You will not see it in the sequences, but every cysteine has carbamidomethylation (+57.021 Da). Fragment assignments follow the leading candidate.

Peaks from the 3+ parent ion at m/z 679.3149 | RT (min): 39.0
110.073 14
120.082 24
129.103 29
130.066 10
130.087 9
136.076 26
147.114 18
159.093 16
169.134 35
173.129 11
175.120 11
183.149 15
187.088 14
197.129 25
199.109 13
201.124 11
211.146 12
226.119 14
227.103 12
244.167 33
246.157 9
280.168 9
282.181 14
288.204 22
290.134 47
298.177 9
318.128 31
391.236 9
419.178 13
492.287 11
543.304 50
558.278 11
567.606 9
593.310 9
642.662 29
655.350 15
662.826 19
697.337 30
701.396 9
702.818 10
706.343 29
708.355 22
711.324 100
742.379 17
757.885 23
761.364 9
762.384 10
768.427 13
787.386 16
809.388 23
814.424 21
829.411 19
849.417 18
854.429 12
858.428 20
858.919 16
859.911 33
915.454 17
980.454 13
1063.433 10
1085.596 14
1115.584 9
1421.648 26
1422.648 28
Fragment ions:
147.114	y1
762.384	y6
849.417	y7
980.454	y8
1421.648	y12
711.324	y12++
809.388	y14++
859.911	y15++
318.128	b2
419.178	b3
129.103	y1-H2O
130.087	y1-NH3
702.818	y12-NH3++
290.134	a2
280.168	internal TPV-H2O
298.177	internal TPV
159.093	imm W
1422.648	y12 M+1
Shortlist: {"MWTPVPNTEMSWDKEGK": "90%"}
Molecular formula: C90H134N22O28S2
Calculated monoisotopic mass: 2034.9179 Da
Matched intensity: 36%
Backbone bonds with an ion: 7 of 16
Order not shown by the fragments: M1-W2, P4-V5, P6-E9, W12-G16

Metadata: Sample species: Homo sapiens. These are HCD spectra.